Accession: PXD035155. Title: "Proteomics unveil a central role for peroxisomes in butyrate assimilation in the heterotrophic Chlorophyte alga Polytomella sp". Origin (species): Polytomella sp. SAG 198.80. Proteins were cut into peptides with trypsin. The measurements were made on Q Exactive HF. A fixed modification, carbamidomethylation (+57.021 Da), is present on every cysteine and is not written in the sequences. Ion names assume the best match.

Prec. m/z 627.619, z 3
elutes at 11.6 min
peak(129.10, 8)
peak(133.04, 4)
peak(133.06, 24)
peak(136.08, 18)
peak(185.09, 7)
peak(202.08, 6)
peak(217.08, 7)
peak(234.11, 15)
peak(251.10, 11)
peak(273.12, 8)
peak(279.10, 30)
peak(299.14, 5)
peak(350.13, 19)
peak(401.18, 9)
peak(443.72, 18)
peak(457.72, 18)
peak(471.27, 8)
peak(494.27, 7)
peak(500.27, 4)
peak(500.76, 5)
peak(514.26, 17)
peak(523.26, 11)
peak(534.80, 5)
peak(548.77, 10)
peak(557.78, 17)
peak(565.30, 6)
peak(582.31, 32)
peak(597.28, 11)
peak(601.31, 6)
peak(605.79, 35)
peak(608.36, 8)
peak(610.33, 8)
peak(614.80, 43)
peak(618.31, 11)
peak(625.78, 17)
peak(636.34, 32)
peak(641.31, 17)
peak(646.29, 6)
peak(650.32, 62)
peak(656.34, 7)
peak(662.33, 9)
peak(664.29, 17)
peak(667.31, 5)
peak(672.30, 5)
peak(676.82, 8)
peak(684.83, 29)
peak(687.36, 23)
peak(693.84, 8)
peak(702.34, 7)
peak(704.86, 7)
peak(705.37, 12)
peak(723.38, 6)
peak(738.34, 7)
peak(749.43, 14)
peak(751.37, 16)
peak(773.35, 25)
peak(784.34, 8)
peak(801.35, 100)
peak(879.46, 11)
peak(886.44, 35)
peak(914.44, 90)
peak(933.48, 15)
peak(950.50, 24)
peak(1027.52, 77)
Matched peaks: 801.35: b7; 914.44: b8; 1027.52: b9; 650.32: b12++; 614.80: b11++; 886.44: a8; 605.79: b11-H2O++; 279.10: b2; 684.83: b13-H2O++; 773.35: a7; 133.06: y1; 350.13: b3; 457.72: b8++; 136.08: imm(Y); 557.78: b10++; 641.31: b12-H2O++; 514.26: b9++; 664.29: b6; 234.11: y2; 251.10: a2; 548.77: b10-H2O++; 401.18: b7++; 273.12: internal-SNA; 693.84: b13++; 217.08: y2-NH3; 494.27: internal-KDHI; 646.29: b6-H2O; 202.08: internal-SN; 133.04: imm(C(cam))
Peptide call: YDAAKDHIISNASCTTN, very strong, 99%
Mods: only the fixed ones | Chemical formula: C77H121N23O30S | Share of listed intensity explained: 66% | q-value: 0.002 | Observed mass: 1879.835 Da | Order not fixed by the main ion series: Y1-D2, A4-D6, C14-T15